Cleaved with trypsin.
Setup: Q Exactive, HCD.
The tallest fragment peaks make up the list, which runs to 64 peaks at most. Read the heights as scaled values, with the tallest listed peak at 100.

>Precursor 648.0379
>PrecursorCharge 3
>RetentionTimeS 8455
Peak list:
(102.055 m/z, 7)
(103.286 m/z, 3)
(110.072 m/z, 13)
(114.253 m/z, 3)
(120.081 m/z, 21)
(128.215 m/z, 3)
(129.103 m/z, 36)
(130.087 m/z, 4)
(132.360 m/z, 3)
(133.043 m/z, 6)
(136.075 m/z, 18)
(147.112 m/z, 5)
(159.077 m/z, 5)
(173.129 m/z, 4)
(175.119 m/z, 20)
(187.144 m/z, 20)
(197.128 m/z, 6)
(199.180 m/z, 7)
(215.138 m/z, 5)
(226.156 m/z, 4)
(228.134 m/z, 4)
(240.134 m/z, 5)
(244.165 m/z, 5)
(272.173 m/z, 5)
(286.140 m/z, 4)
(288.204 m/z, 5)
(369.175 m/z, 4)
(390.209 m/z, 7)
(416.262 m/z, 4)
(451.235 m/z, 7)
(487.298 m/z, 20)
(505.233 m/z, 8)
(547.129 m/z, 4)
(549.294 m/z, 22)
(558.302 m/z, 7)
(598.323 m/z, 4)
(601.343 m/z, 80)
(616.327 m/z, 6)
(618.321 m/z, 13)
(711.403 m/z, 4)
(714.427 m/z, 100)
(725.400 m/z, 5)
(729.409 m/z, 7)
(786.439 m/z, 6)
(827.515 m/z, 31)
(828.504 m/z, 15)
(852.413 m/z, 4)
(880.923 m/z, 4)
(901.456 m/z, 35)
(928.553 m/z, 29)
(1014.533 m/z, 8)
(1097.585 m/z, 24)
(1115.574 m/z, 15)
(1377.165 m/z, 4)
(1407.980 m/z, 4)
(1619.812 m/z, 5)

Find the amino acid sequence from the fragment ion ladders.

With m/z 648.0379 and charge 3+, the precursor has a neutral mass of 1941.092 Da.

y series, reading in from the C-terminus, initial value water plus a proton (19.018):
y1 175.119: +156.101 = R
y2 288.204: +113.085 = L/I
y3 416.262: +128.058 = Q
y4 487.298: +71.036 = A
y5 601.343: +114.045 = N
y6 714.427: +113.084 = L/I
y7 827.515: +113.088 = L/I
y8 928.553: +101.038 = T
Subtracting the last y ion from MH+: 1013.55 = a gap, not read here

b ladder, starting at 1.007 for a proton, read from the N-terminus:
b2 159.077: +158.070 = possibly A + S, or G + T
b? 616.327: +457.250 = a gap, not read here
b? 729.409: +113.082 = L/I
b? 786.439: +57.030 = G
b? 901.456: +115.017 = D
b? 1014.533: +113.077 = L/I

Sequence with mass gaps: {158.070}{457.250}LGDLTLLNAQLR. Leu and Ile weigh the same, so both are written L.

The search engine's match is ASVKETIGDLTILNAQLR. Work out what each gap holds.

Gap 158.070 -> AS (158.069)
Gap 457.250 -> VKET (457.254)
Its calculated mass is 1941.089 Da, and the precursor gives 1941.092.

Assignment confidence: 99%
Peaks accounted for:
y6 714.427
y5 601.343
b9 901.456
y7 827.515
y8 928.553
b11-H2O 1097.585
b11-H2O++ 549.294
y4 487.298
TI-CO internal 187.144
y1 175.119
b10 1014.533
Imm-E 102.055
b9++ 451.235
b7 729.409
b11++ 558.302
b8 786.439
b6 616.327
TI-H2O internal 197.128
b2 159.077
y2 288.204
TI internal 215.138
b3-H2O 240.134
LN internal 228.134
b7-H2O 711.403
y3 416.262
b6-H2O 598.323
IGD internal 286.140